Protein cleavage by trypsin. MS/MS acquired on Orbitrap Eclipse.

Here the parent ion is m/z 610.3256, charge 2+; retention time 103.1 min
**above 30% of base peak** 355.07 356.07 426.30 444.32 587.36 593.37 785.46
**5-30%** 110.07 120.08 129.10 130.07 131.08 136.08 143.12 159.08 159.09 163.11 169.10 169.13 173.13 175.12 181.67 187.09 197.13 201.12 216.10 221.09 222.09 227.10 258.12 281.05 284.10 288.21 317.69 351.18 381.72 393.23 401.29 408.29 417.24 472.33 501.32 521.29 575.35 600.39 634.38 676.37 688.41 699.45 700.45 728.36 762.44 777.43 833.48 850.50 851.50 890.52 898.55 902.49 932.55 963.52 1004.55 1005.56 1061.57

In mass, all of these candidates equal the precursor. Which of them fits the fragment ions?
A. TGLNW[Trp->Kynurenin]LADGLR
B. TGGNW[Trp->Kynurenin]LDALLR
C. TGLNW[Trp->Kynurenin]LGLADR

B
In terms of matched b and y ions, the counts are 4 for A, 11 for B and 3 for C.

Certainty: 90%
Peak identities:
175.12,y1
288.21,y2
401.29,y3
472.33,y4
587.36,y5
700.45,y6
890.52,y7
1004.55,y8
1061.57,y9
159.08,b2
216.10,b3
131.08,a2
159.09,imm(W)
1005.56,y8 iso1